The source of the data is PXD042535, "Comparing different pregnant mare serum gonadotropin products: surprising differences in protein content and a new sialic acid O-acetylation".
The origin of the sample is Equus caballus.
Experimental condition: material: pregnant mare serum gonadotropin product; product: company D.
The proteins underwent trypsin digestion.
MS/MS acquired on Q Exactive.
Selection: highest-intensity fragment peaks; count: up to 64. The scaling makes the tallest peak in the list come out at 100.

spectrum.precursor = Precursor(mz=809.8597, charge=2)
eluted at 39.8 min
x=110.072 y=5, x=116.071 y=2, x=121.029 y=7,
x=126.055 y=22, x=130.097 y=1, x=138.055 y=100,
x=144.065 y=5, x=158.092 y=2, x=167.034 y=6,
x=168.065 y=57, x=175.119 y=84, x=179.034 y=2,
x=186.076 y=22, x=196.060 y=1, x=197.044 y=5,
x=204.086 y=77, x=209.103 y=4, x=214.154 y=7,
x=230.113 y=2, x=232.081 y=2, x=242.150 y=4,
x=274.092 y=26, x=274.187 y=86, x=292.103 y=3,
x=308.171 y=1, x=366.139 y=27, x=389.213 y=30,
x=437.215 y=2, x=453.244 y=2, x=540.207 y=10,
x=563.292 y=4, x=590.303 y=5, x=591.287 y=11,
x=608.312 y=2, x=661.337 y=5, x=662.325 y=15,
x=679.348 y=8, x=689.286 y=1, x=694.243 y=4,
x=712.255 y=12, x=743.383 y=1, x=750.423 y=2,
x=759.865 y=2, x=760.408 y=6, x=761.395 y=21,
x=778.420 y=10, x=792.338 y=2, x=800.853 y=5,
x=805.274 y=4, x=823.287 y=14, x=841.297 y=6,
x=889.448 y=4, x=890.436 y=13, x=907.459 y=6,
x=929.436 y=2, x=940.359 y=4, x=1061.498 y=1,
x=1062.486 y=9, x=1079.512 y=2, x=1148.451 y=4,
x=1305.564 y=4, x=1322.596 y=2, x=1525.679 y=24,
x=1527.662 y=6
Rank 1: QLTQHAVEGDC(triox)DVR (confidence 90%)
Mods: trioxidation on C11 | Molecular formula: C63H103N21O27S | Precursor error: -0.3 ppm | Backbone bonds with an ion: 10 of 13 | Species: Equus caballus | Observed mass: 1617.705 Da | Residues whose order the peaks leave open: Q1-L2, T3-Q4, G9-D10
Matched peaks: 175.12 y1 | 274.19 y2 | 389.21 y3 | 540.21 y4 | 712.26 y6 | 841.30 y7 | 940.36 y8 | 1148.45 y10 | 689.29 y12^2 | 242.15 b2 | 608.31 b5 | 679.35 b6 | 778.42 b7 | 907.46 b8 | 1079.51 b10 | 158.09 y1-NH3 | 694.24 y6-H2O | 823.29 y7-H2O | 453.24 b4-H2O | 590.30 b5-H2O | 591.29 b5-NH3 | 661.34 b6-H2O | 662.33 b6-NH3 | 760.41 b7-H2O | 761.40 b7-NH3 | 889.45 b8-H2O | 890.44 b8-NH3 | 1061.50 b10-H2O | 1062.49 b10-NH3 | 214.15 a2 | 750.42 a7 | 800.85 precursor-H2O^2 | 209.10 int. HA | 230.11 int. TQ | 308.17 int. HAV | 437.22 int. HAVE | 110.07 H immonium